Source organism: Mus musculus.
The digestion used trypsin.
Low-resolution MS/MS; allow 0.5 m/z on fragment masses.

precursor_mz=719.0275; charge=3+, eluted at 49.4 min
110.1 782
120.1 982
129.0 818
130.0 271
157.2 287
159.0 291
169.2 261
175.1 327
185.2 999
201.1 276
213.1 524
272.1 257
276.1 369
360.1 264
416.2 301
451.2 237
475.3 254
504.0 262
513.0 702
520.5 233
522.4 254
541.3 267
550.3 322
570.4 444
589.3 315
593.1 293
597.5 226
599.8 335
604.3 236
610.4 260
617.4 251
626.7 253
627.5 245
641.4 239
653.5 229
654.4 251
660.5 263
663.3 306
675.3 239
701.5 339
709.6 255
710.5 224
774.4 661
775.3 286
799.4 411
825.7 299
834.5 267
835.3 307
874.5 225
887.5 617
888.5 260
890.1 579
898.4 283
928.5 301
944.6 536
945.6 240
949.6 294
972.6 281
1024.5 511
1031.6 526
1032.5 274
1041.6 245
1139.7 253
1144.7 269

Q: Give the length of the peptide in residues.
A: Residue count: 20.

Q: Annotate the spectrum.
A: 276.1 -> y2 | 475.3 -> y4 | 604.3 -> y5 | 675.3 -> y6 | 944.6 -> y9 | 1031.6 -> y10 | 1144.7 -> y11 | 641.4 -> y12 2+ | 834.5 -> y16 2+ | 898.4 -> y17 2+ | 599.8 -> y17 3+ | 213.1 -> b2 | 360.1 -> b3 | 617.4 -> b5 | 874.5 -> b8 | 129.0 -> y1-H2O | 597.5 -> b11-H2O 2+ | 185.2 -> a2 | 110.1 -> imm(H) | 120.1 -> imm(F) | 945.6 -> y9 isotope | 1032.5 -> y10 isotope

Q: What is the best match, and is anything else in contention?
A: DPFQESGLHLSPTAAEAKEK [99%]

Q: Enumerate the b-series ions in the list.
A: b2, b3, b5 and b8.